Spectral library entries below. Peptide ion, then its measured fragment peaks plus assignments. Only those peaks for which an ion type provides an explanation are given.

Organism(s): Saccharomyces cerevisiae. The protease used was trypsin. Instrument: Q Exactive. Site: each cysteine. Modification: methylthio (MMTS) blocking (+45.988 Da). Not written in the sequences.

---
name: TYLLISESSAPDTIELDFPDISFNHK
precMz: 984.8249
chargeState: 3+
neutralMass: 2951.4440
mz: [213.087, 215.138, 217.081, 227.174, 237.122, 265.117, 277.154, 284.169, 296.123, 304.112, 314.132, 360.190, 378.201, 390.236, 398.211, 427.219, 463.290, 473.273, 491.285, 545.283, 556.259, 586.359, 604.370, 632.313, 669.344, 745.398, 860.423, 940.449, 944.461, 957.474, 1086.540, 1087.530, 1104.545, 1175.057, 1219.567, 1315.634, 1332.658, 1443.688, 1444.672, 1461.690, 1574.768, 1675.821, 1870.897, 1887.902]
h: [10, 3, 8, 13, 55, 100, 8, 4, 11, 4, 17, 10, 94, 8, 4, 4, 12, 10, 37, 4, 13, 3, 9, 24, 4, 19, 4, 8, 17, 64, 3, 4, 35, 3, 34, 4, 20, 8, 7, 32, 10, 7, 3, 30]
ann: ["int. PD", "int. TI", "int. SE", "int. LL", "a2", "b2", "int. YL", "y2", "int. PDT-H2O", "int. SES", "int. PDT", "b3-H2O", "b3", "int. YLL", "y3", "int. PDTI", "a4", "b4-H2O", "b4", "y4", "int. PDTIE", "b5-H2O", "b5", "y5", "int. PDTIEL", "y6", "y7", "y8-NH3", "y16^2", "y8", "y9-H2O", "y9-NH3", "y9", "y21^2", "y10", "y11-NH3", "y11", "y12-H2O", "y12-NH3", "y12", "y13", "y14", "y16-NH3", "y16"]
Est. probability: 0.99

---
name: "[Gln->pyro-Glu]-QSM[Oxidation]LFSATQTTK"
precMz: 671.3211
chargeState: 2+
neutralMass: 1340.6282
mz: [120.080, 129.102, 130.085, 147.112, 235.106, 328.094, 346.106, 349.206, 459.188, 578.309, 649.344, 718.367, 736.381, 883.444, 996.524]
h: [8, 22, 7, 8, 5, 66, 100, 13, 18, 6, 15, 5, 78, 40, 7]
ann: ["imm. F", "y1-H2O", "y1-NH3", "y1", "int. FS", "b3-H2O", "b3", "y3", "b4", "y5", "y6", "y7-H2O", "y7", "y8", "y9"]
Est. probability: 0.99

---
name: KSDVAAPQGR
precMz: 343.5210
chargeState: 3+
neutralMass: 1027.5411
mz: [72.081, 84.081, 158.092, 175.119, 216.133, 220.616, 226.118, 229.129, 232.140, 331.160, 360.198, 430.231, 439.239, 440.223, 457.252, 473.271, 501.264, 572.306]
h: [5, 42, 6, 24, 5, 9, 8, 49, 15, 7, 24, 25, 6, 9, 100, 6, 39, 6]
ann: ["imm. V", "imm. K-NH3", "y1-NH3", "y1", "b2", "y4-NH3^2", "int. PQ", "y4^2", "y2", "b3", "y3", "b4", "y4-H2O", "y4-NH3", "y4", "a5", "b5", "b6"]
Est. probability: 0.99